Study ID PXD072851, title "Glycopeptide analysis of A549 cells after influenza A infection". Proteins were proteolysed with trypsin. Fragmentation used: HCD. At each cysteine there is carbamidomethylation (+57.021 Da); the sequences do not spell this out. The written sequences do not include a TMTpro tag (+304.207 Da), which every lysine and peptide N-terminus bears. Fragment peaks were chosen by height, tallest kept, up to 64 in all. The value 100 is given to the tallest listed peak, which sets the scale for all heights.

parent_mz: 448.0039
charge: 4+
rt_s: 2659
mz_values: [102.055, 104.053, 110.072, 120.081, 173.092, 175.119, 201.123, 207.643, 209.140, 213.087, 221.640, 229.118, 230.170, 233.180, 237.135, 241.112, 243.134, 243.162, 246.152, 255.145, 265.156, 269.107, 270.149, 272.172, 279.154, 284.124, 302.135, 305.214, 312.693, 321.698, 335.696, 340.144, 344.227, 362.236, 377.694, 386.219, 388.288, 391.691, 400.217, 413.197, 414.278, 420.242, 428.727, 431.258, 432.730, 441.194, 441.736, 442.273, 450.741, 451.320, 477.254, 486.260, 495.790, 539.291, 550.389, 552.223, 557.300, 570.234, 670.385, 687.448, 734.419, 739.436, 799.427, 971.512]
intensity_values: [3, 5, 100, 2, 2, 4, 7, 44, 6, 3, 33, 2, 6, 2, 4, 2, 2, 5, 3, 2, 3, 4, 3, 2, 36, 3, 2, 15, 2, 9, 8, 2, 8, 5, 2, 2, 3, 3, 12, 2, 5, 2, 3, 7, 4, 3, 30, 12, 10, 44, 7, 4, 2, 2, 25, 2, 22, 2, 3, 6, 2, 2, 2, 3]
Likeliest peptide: HDLETAMHVK, 99%
Modifications: only the fixed ones; Molecular formula: C66[13C]14H131N17[15N]4O22S; Monoisotopic mass: 1787.9849 Da; Share of listed intensity explained: 78%; Organism: Homo sapiens; Measured neutral mass: 1787.986 Da; Residues the ladder does not order: none
Ions assigned:
102.055	immonium E
104.053	immonium M
110.072	immonium H
173.092	TA internal
201.123	DL-CO internal
209.140	HV-CO internal
221.640	b1^2
229.118	DL internal
237.135	HV internal
241.112	MH-CO internal
243.134	LE internal
269.107	MH internal
270.149	b2-H2O^2
279.154	b2^2
284.124	ETA-H2O internal
302.135	ETA internal
305.214	whole tag
335.696	b3^2
340.144	AMH internal
344.227	y3^2
400.217	b4^2
414.278	a1
441.194	TAMH internal
441.736	b5-H2O^2
442.273	b1
450.741	b5^2
451.320	y1
477.254	b6-H2O^2
486.260	b6^2
495.790	y6^2
539.291	b2-H2O
550.389	y2
557.300	b2
670.385	b3
687.448	y3
799.427	b4
971.512	b6